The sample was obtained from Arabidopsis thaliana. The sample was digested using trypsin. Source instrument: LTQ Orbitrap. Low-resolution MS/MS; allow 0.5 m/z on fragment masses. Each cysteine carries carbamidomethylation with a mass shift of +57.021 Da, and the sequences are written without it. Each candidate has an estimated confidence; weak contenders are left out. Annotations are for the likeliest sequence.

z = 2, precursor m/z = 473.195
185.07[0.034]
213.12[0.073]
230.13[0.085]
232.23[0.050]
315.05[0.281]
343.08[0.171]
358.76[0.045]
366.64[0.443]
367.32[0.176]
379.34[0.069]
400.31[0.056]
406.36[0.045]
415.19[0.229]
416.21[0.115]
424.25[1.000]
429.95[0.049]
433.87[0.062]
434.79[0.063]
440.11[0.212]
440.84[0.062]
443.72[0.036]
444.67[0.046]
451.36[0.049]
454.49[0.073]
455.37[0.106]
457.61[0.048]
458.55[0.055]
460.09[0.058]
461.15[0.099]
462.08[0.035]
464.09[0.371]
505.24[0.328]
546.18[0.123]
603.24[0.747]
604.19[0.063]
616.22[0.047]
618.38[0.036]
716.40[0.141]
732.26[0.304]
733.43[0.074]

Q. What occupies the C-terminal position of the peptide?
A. Arginine (R)

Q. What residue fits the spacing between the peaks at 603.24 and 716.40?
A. The spacing of 113.16 matches leucine or isoleucine (L/I), whose residue mass is 113.08.

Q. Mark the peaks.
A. 424.25 prec-H3PO4++ | 603.24 y5 | 464.09 prec-H2O++ | 505.24 y5-H3PO4 | 367.32 y7-H3PO4++ | 343.08 b4 | 716.40 y6 | 546.18 y4 | 230.13 b3 | 379.34 y3 | 604.19 y5 isotope | 400.31 b5 | 232.23 y2 | 616.22 b7-H3PO4 | 444.67 y8++ | 358.76 y6++ | 618.38 y6-H3PO4

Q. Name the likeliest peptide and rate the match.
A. {"GGDLGS(+79.97)FGR": "99%"}

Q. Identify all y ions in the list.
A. y2, y3, y4, y5, y6 and y8.

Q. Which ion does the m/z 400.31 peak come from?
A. m/z 400.31 = b5; the first 5 residues (GGDLG), charge 1+.